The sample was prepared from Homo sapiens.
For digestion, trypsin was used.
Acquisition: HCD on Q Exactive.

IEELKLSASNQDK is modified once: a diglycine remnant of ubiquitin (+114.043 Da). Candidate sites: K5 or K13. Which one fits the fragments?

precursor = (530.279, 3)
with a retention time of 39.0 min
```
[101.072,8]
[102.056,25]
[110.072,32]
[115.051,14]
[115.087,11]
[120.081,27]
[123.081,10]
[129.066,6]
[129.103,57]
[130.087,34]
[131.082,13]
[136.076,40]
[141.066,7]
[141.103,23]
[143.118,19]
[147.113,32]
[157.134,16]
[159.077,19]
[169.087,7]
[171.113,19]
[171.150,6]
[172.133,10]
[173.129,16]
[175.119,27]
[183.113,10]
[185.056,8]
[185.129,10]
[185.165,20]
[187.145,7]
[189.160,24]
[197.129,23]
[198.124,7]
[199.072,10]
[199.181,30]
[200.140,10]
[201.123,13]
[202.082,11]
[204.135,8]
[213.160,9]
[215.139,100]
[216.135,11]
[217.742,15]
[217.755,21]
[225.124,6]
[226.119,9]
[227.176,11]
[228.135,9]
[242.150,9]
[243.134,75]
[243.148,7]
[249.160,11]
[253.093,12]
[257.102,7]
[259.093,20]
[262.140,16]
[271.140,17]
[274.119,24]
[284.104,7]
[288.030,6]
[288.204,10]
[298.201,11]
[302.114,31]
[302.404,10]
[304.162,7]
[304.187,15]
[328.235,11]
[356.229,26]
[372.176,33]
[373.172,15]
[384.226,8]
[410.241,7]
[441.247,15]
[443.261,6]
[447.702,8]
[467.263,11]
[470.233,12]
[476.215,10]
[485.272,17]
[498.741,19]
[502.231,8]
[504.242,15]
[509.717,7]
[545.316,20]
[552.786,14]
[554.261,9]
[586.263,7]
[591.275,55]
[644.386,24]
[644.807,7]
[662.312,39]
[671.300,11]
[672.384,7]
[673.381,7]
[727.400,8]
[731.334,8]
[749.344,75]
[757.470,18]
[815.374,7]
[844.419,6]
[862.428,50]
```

When tested against y5+ at 591.275, y7+ at 749.344 and y8+ at 862.428, the placement at K5 holds and the placement at K13 does not. Result: site K5, IEELK[GG]LSASNQDK.

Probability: 99%
Ions assigned:
215.139 a2+
749.344 y7+
243.134 b2+
129.103 y1-H2O+
591.275 y5+
862.428 y8+
662.312 y6+
130.087 y1-NH3+
372.176 b3+
147.113 y1+
102.056 E immonium
485.272 ELK[GG] internal
262.140 y2+
373.172 y3-NH3+
504.242 y4+
552.786 y9++
467.263 ELK[GG]-H2O internal
731.334 y7-H2O+
727.400 b5+
101.072 Q immonium
443.261 K[GG]LS internal
225.124 b2-H2O+
844.419 y8-H2O+